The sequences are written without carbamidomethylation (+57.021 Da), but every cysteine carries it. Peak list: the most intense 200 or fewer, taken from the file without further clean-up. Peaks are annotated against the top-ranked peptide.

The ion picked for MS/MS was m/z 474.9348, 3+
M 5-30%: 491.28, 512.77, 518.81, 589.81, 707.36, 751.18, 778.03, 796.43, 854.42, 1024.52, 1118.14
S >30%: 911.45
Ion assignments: 491.28 = y4, 707.36 = y6 +TD, 854.42 = y7 +F, 911.45 = y8 +G, 1024.52 = y9 +L, 512.77 = y9++, 589.81 = y11-H2O++
Best hit: ILATLGFTDEKSK, fairly confident
Elemental formula: C64H107N15O21; Calculated mass: 1421.7766 Da; Matched intensity: 80%; Backbone bonds with an ion: 5 of 12; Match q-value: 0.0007; Observed mass: 1421.783 Da; Order not fixed by the main ion series: I1-T4, T8-D9, E10-K13

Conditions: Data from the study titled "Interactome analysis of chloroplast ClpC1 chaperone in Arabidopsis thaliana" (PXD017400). Organism(s): Arabidopsis thaliana. Strep-Tactin XT affinity purification, SDS-PAGE, 6 gel slices per lane, in-gel trypsin digestion, nanoLC C18 100 min gradient, Q Exactive data-dependent MS/MS. The sample: material: rosette leaf, StrepTactin affinity eluate. Protease for the digest: trypsin. The experiment used Q Exactive as its mass spectrometer.